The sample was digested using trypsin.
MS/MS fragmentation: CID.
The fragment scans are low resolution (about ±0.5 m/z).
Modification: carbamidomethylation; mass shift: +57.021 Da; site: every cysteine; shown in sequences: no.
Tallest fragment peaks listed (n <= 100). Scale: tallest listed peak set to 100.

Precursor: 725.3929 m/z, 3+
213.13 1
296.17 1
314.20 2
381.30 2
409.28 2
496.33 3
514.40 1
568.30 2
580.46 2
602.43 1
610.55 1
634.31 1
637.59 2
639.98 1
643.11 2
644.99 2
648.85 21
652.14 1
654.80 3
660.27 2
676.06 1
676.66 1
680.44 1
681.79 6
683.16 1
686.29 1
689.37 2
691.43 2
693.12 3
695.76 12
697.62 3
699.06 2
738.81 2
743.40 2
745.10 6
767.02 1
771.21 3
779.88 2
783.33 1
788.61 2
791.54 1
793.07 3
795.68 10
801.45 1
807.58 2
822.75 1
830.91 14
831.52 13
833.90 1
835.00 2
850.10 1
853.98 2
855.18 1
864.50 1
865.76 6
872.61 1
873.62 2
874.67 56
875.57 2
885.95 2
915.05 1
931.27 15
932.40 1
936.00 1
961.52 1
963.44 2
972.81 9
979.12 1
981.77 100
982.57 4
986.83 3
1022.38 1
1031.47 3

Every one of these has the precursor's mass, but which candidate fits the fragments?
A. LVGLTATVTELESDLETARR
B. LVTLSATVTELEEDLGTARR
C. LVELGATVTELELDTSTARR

B; LVTLSATVTELEEDLGTARR. b and y ions matched: 5 for A, 15 for B and 7 for C.

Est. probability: 99%
Peak labels:
* 496.33 = b5-H2O
* 580.46 = y10^2+
* 648.85 = y18-H2O^3+
* 654.80 = y18^3+
* 695.76 = y12^2+
* 745.10 = y13^2+
* 795.68 = y14^2+
* 830.91 = y15^2+
* 874.67 = y16^2+
* 931.27 = y17^2+
* 972.81 = y18-H2O^2+ or y18-NH3^2+
* 981.77 = y18^2+
* 1031.47 = y19^2+